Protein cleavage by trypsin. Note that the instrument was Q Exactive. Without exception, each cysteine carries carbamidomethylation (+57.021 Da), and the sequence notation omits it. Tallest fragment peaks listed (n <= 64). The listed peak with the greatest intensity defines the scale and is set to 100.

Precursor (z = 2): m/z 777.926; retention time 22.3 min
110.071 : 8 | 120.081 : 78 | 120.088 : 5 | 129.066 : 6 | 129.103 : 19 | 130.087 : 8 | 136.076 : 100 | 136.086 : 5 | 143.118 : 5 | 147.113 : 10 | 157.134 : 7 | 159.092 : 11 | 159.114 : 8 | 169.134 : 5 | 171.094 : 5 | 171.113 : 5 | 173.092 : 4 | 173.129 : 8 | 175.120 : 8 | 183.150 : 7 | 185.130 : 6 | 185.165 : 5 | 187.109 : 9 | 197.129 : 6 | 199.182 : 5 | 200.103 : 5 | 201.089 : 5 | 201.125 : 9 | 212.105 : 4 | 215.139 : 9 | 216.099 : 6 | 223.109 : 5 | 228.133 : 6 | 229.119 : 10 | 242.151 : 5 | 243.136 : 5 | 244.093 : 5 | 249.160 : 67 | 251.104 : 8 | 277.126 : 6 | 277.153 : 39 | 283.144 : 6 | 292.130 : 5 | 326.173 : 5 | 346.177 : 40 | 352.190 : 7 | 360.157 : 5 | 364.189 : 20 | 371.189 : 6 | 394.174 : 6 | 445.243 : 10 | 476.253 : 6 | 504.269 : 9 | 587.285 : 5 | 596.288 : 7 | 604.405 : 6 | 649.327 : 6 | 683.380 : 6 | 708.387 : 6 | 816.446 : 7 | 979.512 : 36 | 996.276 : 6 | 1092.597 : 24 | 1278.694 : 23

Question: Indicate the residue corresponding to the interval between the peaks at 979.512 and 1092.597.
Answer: The separation is 113.085, consistent with leucine or isoleucine (L/I) at residue mass 113.084.

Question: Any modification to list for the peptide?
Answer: No, nothing to report.

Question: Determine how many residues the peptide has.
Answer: A total of 13 residues.

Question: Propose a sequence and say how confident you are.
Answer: LYSVIYQAIEEVK 0.99

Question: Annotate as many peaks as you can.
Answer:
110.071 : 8 none | 120.081 : 78 none | 120.088 : 5 none | 129.066 : 6 none | 129.103 : 19 y1-H2O | 130.087 : 8 y1-NH3 | 136.076 : 100 imm(Y) | 136.086 : 5 none | 143.118 : 5 none | 147.113 : 10 y1 | 157.134 : 7 internal-AI-CO | 159.092 : 11 none | 159.114 : 8 internal-SV-CO | 169.134 : 5 none | 171.094 : 5 none | 171.113 : 5 none | 173.092 : 4 none | 173.129 : 8 none | 175.120 : 8 none | 183.150 : 7 none | 185.130 : 6 internal-AI | 185.165 : 5 none | 187.109 : 9 internal-SV | 197.129 : 6 none | 199.182 : 5 none | 200.103 : 5 internal-QA | 201.089 : 5 none | 201.125 : 9 internal-EV-CO | 212.105 : 4 none | 215.139 : 9 internal-IE-CO | 216.099 : 6 none | 223.109 : 5 internal-YS-CO | 228.133 : 6 none | 229.119 : 10 internal-EV | 242.151 : 5 none | 243.136 : 5 internal-IE | 244.093 : 5 none | 249.160 : 67 a2 | 251.104 : 8 internal-YS | 277.126 : 6 none | 277.153 : 39 b2 | 283.144 : 6 none | 292.130 : 5 internal-YQ | 326.173 : 5 none | 346.177 : 40 b3-H2O | 352.190 : 7 none | 360.157 : 5 none | 364.189 : 20 b3 | 371.189 : 6 none | 394.174 : 6 none | 445.243 : 10 b4-H2O | 476.253 : 6 internal-IYQA | 504.269 : 9 y4 | 587.285 : 5 none | 596.288 : 7 none | 604.405 : 6 none | 649.327 : 6 none | 683.380 : 6 none | 708.387 : 6 none | 816.446 : 7 y7 | 979.512 : 36 y8 | 996.276 : 6 none | 1092.597 : 24 y9 | 1278.694 : 23 y11